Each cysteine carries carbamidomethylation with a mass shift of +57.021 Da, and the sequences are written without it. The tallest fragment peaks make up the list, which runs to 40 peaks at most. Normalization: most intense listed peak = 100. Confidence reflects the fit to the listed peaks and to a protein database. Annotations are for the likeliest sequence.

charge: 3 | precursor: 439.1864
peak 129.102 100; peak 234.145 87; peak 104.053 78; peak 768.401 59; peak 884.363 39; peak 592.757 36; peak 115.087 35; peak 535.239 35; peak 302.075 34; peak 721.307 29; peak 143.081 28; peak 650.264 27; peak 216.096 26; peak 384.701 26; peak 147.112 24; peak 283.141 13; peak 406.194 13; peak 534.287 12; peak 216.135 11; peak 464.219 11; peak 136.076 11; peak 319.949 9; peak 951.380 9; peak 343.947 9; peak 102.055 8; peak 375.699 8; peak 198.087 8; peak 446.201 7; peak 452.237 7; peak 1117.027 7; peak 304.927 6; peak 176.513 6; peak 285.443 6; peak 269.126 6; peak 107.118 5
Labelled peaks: imm E 102.06, imm M 104.05, y1-H2O 129.10, imm Y 136.08, y1 147.11, y2-H2O 216.14, y2 234.15, y4 406.19, y5 535.24, y11++ 592.76, y6 650.26, y7 721.31, y8 884.36
Possible identities: {"MGDKYADEGDSK": "99%"}
Modified residues: none
Chemical formula: C53H82N14O23S
Theoretical neutral mass: 1314.5398 Da
Mass error: -1.8 ppm
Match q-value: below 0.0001
Protein match: PTS sugar transporter (BSQ49_12360, A0A3S6QSL3)
Species: Liquorilactobacillus hordei
Precursor neutral mass: 1314.537 Da
Stretches of unproven order: G2-K4, G9-D10

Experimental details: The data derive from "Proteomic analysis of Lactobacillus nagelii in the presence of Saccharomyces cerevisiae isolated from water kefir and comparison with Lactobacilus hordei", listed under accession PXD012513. Protease used: trypsin. The measurements used Q Exactive HF as the mass spectrometer and HCD for fragmentation.